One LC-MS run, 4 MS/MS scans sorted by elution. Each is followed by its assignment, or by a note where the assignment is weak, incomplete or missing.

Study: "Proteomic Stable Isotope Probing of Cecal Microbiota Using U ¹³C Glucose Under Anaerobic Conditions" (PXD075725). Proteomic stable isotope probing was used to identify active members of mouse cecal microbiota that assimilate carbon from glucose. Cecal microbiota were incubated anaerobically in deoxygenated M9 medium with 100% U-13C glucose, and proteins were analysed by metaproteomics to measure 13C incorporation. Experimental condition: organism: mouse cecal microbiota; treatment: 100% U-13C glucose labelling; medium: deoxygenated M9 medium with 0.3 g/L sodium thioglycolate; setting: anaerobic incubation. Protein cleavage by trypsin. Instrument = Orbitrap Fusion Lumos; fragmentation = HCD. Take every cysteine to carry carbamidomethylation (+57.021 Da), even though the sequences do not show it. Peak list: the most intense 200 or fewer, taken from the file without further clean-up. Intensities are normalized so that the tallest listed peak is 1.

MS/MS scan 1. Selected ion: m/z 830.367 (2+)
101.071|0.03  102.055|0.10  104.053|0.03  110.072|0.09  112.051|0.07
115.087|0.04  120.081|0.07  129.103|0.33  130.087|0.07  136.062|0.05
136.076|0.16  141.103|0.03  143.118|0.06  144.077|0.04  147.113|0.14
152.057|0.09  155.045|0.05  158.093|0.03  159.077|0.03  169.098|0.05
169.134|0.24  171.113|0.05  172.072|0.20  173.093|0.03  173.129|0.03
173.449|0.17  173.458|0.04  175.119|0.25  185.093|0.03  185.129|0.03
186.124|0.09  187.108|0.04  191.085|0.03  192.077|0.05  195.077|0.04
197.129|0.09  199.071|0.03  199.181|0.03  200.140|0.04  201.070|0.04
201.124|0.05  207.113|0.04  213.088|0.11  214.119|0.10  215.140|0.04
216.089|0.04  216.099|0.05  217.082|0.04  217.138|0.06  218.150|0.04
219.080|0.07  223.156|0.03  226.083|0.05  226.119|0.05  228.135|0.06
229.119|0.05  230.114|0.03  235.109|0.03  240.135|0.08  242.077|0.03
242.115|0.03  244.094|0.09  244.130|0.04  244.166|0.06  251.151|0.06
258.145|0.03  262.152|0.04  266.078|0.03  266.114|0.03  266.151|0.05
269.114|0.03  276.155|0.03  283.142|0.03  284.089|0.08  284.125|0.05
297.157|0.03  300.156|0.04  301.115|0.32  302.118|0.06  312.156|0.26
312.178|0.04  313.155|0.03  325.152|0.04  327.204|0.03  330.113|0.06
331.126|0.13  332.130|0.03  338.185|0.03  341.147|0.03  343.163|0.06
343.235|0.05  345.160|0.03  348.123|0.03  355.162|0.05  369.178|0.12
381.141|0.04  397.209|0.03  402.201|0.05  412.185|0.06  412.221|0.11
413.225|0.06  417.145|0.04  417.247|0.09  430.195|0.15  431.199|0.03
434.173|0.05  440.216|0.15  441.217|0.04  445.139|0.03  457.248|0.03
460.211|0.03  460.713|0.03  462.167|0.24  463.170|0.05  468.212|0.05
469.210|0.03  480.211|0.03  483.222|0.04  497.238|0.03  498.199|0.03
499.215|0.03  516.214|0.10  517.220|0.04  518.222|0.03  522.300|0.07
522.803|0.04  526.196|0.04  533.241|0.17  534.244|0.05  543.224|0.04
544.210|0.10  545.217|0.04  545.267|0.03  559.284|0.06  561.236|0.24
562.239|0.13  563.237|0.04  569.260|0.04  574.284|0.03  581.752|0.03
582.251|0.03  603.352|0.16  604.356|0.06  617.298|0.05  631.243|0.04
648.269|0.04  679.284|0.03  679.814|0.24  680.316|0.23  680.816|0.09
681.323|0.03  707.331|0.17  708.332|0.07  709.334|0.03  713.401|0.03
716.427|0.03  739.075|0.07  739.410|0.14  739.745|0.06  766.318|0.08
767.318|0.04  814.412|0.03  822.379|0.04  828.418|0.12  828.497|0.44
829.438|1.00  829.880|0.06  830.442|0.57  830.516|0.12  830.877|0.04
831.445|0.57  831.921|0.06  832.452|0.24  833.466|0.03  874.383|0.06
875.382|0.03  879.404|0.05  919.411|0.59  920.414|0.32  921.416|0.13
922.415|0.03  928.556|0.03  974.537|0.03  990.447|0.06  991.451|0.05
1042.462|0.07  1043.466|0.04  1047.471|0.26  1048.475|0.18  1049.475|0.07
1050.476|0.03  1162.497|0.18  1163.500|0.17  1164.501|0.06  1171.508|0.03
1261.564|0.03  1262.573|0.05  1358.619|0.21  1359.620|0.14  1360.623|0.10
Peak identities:
mz,ion
102.055,Imm-E
104.053,Imm-M
110.072,Imm-H
136.076,Imm-Y
144.077,a2
155.045,b2-NH3
158.093,y1-NH3
172.072,b2
175.119,y1
226.119,int(GAP)
244.094,int(DGA)
266.114,int(GEP-H2O)
284.089,b3-NH3
284.125,int(GEP)
301.115,b3
302.118,b3 isotope
312.156,int(PVD)
312.178,y2
341.147,int(DGAP)
343.163,int(VDGA)
369.178,int(PVDG)
381.141,b4-NH3
440.216,int(PVDGA)
441.217,int(PVDGA) isotope
460.211,y7++
460.713,y7++ isotope
480.211,b5-NH3
497.238,b5
581.752,y10++
582.251,y10++ isotope
679.814,y12++
680.316,y12++ isotope
680.816,y12++ 2nd isotope
681.323,y12++ 3rd isotope
707.331,y5
708.332,y5 isotope
709.334,y5 2nd isotope
919.411,y7
920.414,y7 isotope
921.416,y7 2nd isotope
922.415,y7 3rd isotope
990.447,y8
991.451,y8 isotope
1047.471,y9
1048.475,y9 isotope
1049.475,y9 2nd isotope
1050.476,y9 3rd isotope
1162.497,y10
1163.500,y10 isotope
1164.501,y10 2nd isotope
1261.564,y11
1262.573,y11 isotope
1358.619,y12
1359.620,y12 isotope
1360.623,y12 2nd isotope
Peptide call: NGEPVDGAPDYMTHR picked at isotope +1 - secure, 99%
Chemical formula: C69H103N21O25S | Intensity explained: 35% | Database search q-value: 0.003 | Observed mass: 1658.719 Da (M+1 peak) | Order taken from the database: N1-G2, P9-D10, Y11-T13

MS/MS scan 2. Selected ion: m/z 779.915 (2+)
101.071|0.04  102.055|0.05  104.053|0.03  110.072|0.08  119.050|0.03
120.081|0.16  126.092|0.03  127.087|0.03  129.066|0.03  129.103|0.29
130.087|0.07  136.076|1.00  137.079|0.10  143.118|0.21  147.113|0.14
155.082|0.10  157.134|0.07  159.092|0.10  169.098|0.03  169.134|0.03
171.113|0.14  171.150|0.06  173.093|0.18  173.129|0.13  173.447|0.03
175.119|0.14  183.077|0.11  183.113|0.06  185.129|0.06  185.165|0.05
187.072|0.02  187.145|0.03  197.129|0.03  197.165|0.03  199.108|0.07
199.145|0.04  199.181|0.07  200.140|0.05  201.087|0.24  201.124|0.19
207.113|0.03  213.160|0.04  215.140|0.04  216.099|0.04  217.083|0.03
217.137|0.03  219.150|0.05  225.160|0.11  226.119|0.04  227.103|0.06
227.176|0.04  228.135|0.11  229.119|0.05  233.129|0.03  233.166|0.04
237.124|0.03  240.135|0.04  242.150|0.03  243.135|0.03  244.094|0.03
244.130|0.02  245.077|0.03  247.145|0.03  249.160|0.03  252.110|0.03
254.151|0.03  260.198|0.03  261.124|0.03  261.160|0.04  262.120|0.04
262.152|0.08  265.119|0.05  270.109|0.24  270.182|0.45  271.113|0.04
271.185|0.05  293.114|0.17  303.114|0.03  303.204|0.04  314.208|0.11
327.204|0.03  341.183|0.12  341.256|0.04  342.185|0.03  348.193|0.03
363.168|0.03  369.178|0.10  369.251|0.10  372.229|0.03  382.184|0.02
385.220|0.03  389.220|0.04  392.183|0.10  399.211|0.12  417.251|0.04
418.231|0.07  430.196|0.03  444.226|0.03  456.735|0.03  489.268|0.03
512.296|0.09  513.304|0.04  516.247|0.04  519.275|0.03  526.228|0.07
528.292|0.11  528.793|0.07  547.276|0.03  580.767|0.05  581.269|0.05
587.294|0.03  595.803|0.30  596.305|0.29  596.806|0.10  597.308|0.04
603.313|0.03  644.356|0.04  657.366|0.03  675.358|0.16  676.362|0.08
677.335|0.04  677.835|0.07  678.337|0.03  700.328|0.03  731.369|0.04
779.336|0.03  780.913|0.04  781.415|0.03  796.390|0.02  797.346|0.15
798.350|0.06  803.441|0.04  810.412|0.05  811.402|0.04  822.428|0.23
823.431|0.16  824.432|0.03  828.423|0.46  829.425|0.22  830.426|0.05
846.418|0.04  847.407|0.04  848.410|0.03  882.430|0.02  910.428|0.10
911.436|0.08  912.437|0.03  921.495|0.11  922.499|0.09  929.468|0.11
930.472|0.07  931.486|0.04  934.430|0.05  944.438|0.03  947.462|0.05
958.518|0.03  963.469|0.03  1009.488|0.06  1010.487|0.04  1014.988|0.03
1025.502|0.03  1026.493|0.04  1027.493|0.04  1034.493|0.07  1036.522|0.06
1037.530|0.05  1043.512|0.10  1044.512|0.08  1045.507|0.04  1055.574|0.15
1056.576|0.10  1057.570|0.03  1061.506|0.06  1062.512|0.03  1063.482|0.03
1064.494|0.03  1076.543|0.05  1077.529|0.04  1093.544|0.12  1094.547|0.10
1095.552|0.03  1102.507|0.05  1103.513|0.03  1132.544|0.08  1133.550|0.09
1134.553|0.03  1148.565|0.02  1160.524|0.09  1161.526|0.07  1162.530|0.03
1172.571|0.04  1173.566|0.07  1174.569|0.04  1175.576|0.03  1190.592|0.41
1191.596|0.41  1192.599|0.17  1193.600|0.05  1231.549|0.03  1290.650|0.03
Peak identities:
mz,ion
120.081,Imm-F
129.103,y1-H2O
130.087,y1-NH3
143.118,a2
147.113,y1
171.113,b2
226.119,int(PGA)
244.094,int(AN(+0.98)G)
270.182,b3
271.185,b3 isotope
303.204,y3
341.256,a4
363.168,int(FNT)
369.251,b4
418.231,y4
489.268,y5
526.228,int(PGANAN(+0.98))
603.313,y6
731.369,y8
811.402,y9-NH3
828.423,y9
829.425,y9 isotope
830.426,y9 2nd isotope
929.468,y10
930.472,y10 isotope
1025.502,y11-H2O
1026.493,y11-NH3
1027.493,y11-NH3 isotope
1043.512,y11
1044.512,y11 isotope
1045.507,y11 2nd isotope
1172.571,y12-H2O
1173.566,y12-NH3
1174.569,y12-NH3 isotope
1175.576,y12-NH3 2nd isotope
1190.592,y12
1191.596,y12 isotope
1192.599,y12 2nd isotope
1193.600,y12 3rd isotope
Peptide call: GIVVFNTPGANAN(+0.98)GVK - probable, 95%
Chemical formula: C69H111N19O22 | Intensity explained: 29% | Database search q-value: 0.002 | Observed mass: 1557.815 Da | Order taken from the database: G1-I2, G9-A10, G14-V15

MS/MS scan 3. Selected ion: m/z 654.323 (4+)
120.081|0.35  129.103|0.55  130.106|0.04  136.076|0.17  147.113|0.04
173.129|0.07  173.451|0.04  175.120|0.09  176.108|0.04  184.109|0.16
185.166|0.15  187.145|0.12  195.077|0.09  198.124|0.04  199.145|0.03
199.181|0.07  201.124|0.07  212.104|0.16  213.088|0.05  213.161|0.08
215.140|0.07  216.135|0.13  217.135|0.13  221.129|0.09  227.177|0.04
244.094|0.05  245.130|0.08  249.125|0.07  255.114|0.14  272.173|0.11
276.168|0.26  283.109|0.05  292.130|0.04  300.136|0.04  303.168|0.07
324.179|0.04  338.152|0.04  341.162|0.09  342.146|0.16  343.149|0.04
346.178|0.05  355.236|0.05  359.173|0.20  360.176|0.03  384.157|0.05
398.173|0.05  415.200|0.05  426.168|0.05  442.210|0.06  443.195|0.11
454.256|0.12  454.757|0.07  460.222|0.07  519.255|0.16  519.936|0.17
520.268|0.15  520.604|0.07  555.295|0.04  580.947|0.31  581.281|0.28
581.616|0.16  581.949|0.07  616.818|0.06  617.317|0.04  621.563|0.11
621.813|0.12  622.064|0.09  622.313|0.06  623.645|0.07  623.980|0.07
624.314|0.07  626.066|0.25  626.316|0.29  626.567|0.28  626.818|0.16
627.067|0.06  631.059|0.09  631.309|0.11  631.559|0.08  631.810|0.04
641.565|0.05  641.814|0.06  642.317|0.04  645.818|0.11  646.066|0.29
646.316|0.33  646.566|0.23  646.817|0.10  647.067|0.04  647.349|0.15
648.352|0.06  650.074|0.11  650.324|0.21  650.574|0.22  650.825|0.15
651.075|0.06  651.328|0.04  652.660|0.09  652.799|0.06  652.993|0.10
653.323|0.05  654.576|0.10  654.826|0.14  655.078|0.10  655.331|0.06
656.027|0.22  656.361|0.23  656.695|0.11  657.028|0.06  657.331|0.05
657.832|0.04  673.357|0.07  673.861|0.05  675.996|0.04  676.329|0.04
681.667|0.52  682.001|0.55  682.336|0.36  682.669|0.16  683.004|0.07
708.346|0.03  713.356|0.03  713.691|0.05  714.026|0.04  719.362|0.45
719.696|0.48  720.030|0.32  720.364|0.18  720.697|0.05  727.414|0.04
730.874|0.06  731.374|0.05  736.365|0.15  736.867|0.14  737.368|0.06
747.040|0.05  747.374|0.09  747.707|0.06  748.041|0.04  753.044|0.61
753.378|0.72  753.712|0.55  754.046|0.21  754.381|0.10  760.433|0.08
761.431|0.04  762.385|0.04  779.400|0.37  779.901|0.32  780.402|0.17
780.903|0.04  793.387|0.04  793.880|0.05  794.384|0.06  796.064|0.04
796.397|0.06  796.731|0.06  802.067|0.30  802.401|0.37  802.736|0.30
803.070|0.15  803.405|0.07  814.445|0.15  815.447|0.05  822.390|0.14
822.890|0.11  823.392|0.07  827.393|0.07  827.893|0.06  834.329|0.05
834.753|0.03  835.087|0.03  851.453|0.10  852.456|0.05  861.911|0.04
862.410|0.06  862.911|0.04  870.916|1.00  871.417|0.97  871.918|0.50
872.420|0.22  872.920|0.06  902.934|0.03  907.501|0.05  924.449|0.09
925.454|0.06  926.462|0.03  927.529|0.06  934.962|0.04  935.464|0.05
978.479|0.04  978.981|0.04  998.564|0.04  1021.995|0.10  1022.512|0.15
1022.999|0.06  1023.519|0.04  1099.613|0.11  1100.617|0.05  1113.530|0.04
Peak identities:
mz,ion
136.076,Imm-Y
175.120,y1
199.181,a2
227.177,b2
355.236,b3
519.936,y14+++
520.268,y14+++ isotope
520.604,y14+++ 2nd isotope
616.818,y11++
617.317,y11++ isotope
673.357,y12++
673.861,y12++ isotope
730.874,y13++
731.374,y13++ isotope
779.400,y14++
779.901,y14++ isotope
780.402,y14++ 2nd isotope
780.903,y14++ 3rd isotope
924.449,b7
925.454,b7 isotope
926.462,b7 2nd isotope
Peptide call: LLQYYQDMPDIDLNASDKGEKR picked at isotope +2 - probable, 90%
Chemical formula: C113H178N30O39S | Intensity explained: 9% | Observed mass: 2613.263 Da (M+2 peak) | Order taken from the database: Y4-D7, D12-K21

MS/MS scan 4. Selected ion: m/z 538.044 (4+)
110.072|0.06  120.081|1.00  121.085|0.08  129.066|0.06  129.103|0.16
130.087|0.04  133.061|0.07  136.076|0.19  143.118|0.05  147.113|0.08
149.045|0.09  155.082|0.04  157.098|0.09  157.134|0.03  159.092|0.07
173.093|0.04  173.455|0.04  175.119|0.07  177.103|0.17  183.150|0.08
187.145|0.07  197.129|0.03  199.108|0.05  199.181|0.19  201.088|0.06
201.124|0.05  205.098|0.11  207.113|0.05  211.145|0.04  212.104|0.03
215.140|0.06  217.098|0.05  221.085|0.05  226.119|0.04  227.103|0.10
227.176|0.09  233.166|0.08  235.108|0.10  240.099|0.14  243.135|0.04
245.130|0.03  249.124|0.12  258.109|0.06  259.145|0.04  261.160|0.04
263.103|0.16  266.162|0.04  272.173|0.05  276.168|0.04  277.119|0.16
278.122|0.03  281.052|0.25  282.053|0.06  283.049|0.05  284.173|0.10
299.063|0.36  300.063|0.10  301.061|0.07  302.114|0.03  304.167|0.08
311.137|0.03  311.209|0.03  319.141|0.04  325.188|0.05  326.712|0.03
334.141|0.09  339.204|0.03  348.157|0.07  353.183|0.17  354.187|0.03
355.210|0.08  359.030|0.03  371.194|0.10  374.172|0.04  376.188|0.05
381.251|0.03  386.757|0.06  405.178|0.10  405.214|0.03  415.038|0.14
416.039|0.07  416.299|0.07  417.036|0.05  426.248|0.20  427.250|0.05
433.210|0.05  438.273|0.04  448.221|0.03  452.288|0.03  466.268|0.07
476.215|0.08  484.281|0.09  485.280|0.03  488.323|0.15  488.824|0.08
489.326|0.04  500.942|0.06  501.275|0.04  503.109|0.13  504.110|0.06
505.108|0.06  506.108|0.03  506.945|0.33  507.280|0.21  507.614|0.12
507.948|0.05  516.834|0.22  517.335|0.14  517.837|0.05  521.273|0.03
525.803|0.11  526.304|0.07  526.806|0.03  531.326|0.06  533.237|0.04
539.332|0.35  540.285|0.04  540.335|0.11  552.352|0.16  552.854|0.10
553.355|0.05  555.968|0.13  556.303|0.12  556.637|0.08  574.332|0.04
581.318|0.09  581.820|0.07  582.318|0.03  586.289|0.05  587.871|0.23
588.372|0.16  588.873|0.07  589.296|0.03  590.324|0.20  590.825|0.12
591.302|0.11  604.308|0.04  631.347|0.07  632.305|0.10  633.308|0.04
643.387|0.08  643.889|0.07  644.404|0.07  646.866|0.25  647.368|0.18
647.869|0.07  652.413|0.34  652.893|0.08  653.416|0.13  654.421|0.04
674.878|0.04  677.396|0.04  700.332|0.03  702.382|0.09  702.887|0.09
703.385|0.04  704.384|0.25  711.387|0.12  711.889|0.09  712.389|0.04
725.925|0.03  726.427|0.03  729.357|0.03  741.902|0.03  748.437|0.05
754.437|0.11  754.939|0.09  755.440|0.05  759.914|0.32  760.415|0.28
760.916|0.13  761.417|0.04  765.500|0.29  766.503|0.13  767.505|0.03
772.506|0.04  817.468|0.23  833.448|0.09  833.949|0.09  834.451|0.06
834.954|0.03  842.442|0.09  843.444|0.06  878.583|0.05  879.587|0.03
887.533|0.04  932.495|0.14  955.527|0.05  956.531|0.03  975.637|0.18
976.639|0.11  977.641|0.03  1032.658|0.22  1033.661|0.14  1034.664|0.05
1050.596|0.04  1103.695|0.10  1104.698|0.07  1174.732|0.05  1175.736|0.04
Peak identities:
mz,ion
120.081,Imm-F
121.085,Imm-F isotope
136.076,Imm-Y
175.119,y1
240.099,b2-H2O
258.109,b2
353.183,b3-H2O
354.187,b3-H2O isotope
371.194,b3
374.172,int(FPE)
386.757,y6++
416.299,y3
466.268,b4-H2O
484.281,b4
485.280,b4 isotope
506.945,y12+++
507.280,y12+++ isotope
507.614,y12+++ 2nd isotope
507.948,y12+++ 3rd isotope
525.803,y8++
526.304,y8++ isotope
526.806,y8++ 2nd isotope
531.326,y4
555.968,y13+++
556.303,y13+++ isotope
556.637,y13+++ 2nd isotope
581.318,y9-H2O++
581.820,y9-H2O++ isotope
582.318,y9-H2O++ 2nd isotope
590.324,y9++
590.825,y9++ isotope
631.347,b5
646.866,y10++
647.368,y10++ isotope
647.869,y10++ 2nd isotope
702.382,y11-H2O++
702.887,y11-H2O++ isotope
703.385,y11-H2O++ 2nd isotope
711.387,y11++
711.889,y11++ isotope
712.389,y11++ 2nd isotope
759.914,y12++
760.415,y12++ isotope
760.916,y12++ 2nd isotope
761.417,y12++ 3rd isotope
772.506,y6
833.448,y13++
833.949,y13++ isotope
834.451,y13++ 2nd isotope
834.954,y13++ 3rd isotope
887.533,y7
1050.596,y8
Peptide call: EQLIFPEIEYDKIDK(+14.02)VR - outside chance, 35%; alternatively EQIIFPEIEYDKIDK(+14.02)VR - outside chance, 35%; alternatively EQLIFPEIEYDKID(+14.02)KVR - outside chance, 15%
Observed mass: 2148.147 Da